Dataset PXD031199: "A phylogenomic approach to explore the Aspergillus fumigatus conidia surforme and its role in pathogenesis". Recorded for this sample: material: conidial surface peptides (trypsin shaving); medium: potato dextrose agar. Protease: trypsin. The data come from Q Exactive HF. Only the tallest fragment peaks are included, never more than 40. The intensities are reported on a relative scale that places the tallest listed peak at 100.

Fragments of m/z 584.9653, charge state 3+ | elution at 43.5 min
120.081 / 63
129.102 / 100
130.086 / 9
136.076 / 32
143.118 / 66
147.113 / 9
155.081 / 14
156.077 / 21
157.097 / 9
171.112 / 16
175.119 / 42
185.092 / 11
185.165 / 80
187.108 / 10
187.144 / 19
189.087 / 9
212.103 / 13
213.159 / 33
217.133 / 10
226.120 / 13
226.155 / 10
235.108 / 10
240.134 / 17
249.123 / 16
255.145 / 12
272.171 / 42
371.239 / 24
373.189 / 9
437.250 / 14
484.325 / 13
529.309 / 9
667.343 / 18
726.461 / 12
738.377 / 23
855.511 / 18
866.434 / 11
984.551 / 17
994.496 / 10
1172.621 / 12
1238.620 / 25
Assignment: AVSEKPFQQATEYVR
Reliability: 0.90
Modifications: none; Calculated monoisotopic mass: 1751.8842 Da; Share of listed intensity explained: 38%; Measured neutral mass: 1751.874 Da
Fragment ions: 120.081 imm(F), 136.076 imm(Y), 143.118 a2, 171.112 b2, 175.119 y1, 240.134 b3-H2O, 373.189 internal PFQ, 437.250 y3, 667.343 y5, 738.377 y6, 866.434 y7, 994.496 y8, 1238.620 y10